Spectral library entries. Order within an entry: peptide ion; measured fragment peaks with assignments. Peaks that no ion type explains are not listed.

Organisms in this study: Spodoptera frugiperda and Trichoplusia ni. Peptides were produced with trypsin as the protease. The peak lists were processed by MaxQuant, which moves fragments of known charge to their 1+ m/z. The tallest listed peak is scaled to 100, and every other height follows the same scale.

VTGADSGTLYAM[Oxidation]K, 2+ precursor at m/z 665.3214
(129.10, 5) = y_1-H2O
(159.08, 40) = int TG
(173.13, 86) = a_2
(183.11, 12) = b_2-H2O
(201.12, 48) = b_2
(230.11, 13) = int TGA
(240.13, 49) = b_3-H2O
(244.09, 6) = int GAD
(258.15, 10) = b_3
(294.15, 32) = y_2
(301.19, 24) = y_3-CH4SO
(345.14, 13) = int TGAD
(365.19, 60) = y_3
(464.25, 25) = y_4-CH4SO
(528.25, 64) = y_4
(641.34, 11) = y_5
(735.41, 21) = y_7-CH4SO
(799.41, 41) = y_7
(822.44, 38) = y_8-CH4SO
(868.43, 21) = y_8-H2O
(886.44, 70) = y_8
(937.46, 47) = y_9-CH4SO
(1001.45, 46) = y_9
(1065.52, 93) = y_11-CH4SO
(1072.49, 12) = y_10
(1129.52, 100) = y_11
(1230.55, 23) = y_12
P(correct): 0.99

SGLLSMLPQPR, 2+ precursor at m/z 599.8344
(255.15, 4) = y_2-NH3
(258.15, 38) = b_3
(272.17, 6) = y_2
(497.28, 56) = y_4
(610.37, 21) = y_5
(741.41, 34) = y_6
(828.44, 100) = y_7
(941.53, 30) = y_8
P(correct): 0.99